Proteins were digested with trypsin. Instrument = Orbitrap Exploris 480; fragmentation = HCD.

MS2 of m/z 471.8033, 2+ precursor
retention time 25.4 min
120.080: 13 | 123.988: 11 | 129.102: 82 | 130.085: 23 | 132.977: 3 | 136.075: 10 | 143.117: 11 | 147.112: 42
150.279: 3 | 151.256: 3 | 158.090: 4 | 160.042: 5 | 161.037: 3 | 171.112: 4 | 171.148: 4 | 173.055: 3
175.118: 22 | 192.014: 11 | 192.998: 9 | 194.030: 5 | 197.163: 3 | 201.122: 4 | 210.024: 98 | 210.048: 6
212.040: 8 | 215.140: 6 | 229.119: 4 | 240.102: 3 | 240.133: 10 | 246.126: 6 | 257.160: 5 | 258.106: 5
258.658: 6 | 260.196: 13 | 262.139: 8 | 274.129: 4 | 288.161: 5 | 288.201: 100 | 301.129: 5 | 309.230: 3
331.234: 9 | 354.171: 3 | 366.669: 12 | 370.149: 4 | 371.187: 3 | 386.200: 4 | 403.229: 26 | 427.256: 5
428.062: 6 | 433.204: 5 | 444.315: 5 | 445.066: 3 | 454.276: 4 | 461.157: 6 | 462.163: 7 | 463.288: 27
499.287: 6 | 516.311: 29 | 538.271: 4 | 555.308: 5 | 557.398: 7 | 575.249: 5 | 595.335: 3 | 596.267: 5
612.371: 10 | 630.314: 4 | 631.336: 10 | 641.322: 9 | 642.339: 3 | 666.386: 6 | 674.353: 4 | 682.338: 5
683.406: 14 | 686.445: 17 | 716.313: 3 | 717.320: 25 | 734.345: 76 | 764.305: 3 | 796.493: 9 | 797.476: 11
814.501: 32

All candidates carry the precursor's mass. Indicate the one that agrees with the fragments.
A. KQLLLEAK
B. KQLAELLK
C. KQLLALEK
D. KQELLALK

D fits best. Matches (b and y ions) = 5 for A, 7 for B, 5 for C and 13 for D.

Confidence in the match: 99%
Peak assignments: 129.102 is y1-H2O+ | 130.085 is y1-NH3+ | 147.112 is y1+ | 240.133 is b2-NH3+ | 257.160 is b2+ | 260.196 is y2+ | 331.234 is y3+ | 386.200 is b3+ | 427.256 is ELLA internal | 444.315 is y4+ | 463.288 is precursor-NH3++ | 499.287 is b4+ | 557.398 is y5+ | 595.335 is b5-NH3+ | 612.371 is b5+ | 666.386 is b6-NH3+ | 683.406 is b6+ | 686.445 is y6+ | 796.493 is b7+ | 797.476 is y7-NH3+ | 814.501 is y7+